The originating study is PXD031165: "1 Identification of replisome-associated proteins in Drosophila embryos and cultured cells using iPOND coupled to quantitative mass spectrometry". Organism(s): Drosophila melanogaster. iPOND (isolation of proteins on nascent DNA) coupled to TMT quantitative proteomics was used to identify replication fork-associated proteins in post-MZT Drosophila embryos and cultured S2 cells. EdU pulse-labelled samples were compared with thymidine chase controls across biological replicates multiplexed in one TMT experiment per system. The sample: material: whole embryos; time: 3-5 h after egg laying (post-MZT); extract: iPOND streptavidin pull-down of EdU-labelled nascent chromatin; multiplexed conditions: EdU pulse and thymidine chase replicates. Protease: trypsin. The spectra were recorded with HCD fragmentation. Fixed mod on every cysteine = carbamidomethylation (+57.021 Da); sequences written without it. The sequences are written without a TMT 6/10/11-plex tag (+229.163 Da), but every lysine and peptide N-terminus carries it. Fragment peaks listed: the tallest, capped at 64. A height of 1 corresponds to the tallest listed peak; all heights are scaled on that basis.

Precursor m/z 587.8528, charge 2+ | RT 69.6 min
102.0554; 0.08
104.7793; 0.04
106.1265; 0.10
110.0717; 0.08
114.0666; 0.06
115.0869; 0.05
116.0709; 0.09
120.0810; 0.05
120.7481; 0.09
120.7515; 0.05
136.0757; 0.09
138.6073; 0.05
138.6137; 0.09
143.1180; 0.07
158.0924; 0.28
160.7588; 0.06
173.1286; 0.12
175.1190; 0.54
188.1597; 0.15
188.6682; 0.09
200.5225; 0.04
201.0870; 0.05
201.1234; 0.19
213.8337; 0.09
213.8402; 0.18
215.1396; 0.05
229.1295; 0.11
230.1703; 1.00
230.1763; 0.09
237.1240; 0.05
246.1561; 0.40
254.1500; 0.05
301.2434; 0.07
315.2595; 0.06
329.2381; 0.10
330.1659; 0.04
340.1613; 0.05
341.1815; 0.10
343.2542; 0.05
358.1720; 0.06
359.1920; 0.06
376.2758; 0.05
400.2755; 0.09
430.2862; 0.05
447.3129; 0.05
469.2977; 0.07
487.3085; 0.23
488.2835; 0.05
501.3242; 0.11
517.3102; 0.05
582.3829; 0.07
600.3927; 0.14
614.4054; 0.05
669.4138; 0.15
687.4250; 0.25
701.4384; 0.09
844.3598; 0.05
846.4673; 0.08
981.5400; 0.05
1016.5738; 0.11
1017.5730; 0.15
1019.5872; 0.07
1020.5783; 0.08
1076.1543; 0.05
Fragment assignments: 175.1190: y1 +R | 246.1561: y2 +A | 488.2835: y4 +LE | 846.4673: y8 | 329.2381: b1 +V | 400.2755: b2 +A | 487.3085: b3 +S | 600.3927: b4 +I | 687.4250: b5 +S | 158.0924: y1-17 | 229.1295: y2-17 | 358.1720: y3-17 | 469.2977: b3-18 | 582.3829: b4-18 | 669.4138: b5-18 | 301.2434: a1 | 330.1659: internal-SLE | 359.1920: internal-ASIS | 102.0554: E immonium | 230.1703: cleaved tag
Top hit: VASISLEAR
Confidence in the match: 0.99
Next best: nothing close
Modified residues: only the fixed ones | Backbone bonds with an ion: 7 of 8 | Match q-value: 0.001 | Measured neutral mass: 1173.691 Da